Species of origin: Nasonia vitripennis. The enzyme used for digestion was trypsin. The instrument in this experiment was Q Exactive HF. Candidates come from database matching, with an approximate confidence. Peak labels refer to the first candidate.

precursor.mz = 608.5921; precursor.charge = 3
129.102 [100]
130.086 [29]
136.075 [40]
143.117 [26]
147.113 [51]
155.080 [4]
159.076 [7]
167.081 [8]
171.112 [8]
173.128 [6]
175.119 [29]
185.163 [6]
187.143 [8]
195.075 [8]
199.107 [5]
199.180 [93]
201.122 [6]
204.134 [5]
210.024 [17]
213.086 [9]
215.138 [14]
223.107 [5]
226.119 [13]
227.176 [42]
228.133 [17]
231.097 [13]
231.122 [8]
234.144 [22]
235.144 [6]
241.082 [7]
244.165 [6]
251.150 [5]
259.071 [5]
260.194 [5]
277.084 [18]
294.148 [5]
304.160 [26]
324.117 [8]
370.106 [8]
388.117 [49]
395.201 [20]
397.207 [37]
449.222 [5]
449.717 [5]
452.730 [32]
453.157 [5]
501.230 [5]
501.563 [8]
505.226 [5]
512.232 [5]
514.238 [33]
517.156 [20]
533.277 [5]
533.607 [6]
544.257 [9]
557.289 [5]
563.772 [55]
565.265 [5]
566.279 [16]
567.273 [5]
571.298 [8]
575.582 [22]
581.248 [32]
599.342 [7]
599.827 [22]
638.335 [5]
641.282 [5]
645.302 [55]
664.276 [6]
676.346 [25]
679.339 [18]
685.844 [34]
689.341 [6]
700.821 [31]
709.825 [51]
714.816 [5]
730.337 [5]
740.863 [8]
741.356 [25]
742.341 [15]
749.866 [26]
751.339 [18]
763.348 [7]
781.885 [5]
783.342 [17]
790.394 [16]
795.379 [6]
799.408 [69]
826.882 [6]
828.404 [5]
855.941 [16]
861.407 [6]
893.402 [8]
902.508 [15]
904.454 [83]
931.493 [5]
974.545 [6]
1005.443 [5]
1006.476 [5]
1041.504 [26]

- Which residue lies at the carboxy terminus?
  K = lysine.

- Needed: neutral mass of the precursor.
  1822.754 Da, obtained as 3 × (m/z − 1.00728).

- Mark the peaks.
  y1-H2O+ 129.102, y1-NH3+ 130.086, immonium Y 136.075, y1+ 147.113, y3++ 199.107, a2+ 231.097, y2+ 234.144, y2+ isotope 235.144, b2-H2O+ 241.082, b3-H2O+ 388.117, y3+ 397.207, y7++ 449.717, y8-H2O++ 505.226, y4+ 512.232, y8++ 514.238, b4-H2O+ 517.156, y9++ 563.772, y5+ 641.282, y10++ 645.302, y11-H2O++ 700.821, y11++ 709.825, y12-CH4SO++ 751.339, y12++ 783.342

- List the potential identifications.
  EEM[Oxidation]EYVERTEDYSK
ID confidence: 0.99